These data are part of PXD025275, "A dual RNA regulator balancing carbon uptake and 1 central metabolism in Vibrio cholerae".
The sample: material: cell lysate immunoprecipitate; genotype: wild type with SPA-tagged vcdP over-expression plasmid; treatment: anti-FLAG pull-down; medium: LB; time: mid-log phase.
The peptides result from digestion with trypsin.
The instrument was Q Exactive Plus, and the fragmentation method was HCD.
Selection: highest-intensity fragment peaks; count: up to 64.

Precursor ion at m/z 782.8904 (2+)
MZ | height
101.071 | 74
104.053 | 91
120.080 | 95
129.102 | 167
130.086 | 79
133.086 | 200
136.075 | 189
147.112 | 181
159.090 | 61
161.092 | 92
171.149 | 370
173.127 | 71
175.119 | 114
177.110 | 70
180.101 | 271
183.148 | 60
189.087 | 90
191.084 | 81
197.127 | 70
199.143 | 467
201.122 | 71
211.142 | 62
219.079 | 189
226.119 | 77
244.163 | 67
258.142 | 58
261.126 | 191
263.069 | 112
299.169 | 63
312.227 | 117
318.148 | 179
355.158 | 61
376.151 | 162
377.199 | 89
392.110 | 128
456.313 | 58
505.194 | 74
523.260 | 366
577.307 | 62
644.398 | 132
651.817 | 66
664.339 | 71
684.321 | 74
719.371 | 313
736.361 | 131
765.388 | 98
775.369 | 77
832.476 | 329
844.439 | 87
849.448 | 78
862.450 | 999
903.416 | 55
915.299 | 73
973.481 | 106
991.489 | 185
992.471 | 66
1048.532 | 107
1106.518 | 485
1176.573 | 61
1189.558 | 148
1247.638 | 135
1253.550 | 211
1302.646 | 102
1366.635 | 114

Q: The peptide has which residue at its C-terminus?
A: The residue is lysine (K).

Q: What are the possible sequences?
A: VVIM(ox)DEPTSSLTEK (almost certain, 99%)

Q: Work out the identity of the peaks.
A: 104.05: imm(M) | 129.10: y1-H2O | 130.09: y1-NH3 | 147.11: y1 | 161.09: int(TS-CO) | 171.15: a2 | 173.13: int(SL-CO) | 189.09: int(TS) | 199.14: b2 | 201.12: int(SL) | 258.14: y2-H2O | 261.13: int(IM(ox)) | 263.07: int(M(ox)D) | 312.23: b3 | 376.15: int(IM(ox)D) | 377.20: y3 | 392.11: int(M(ox)DE) | 505.19: int(IM(ox)DE) | 765.39: y7 | 844.44: y8-H2O | 862.45: y8 | 973.48: y9-H2O | 991.49: y9 | 1106.52: y10 | 1189.56: y11-CH4SO | 1253.55: y11 | 1366.64: y12

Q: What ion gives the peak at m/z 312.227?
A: m/z 312.227, ion b3, the first 3 residues (VVI), charge 1+.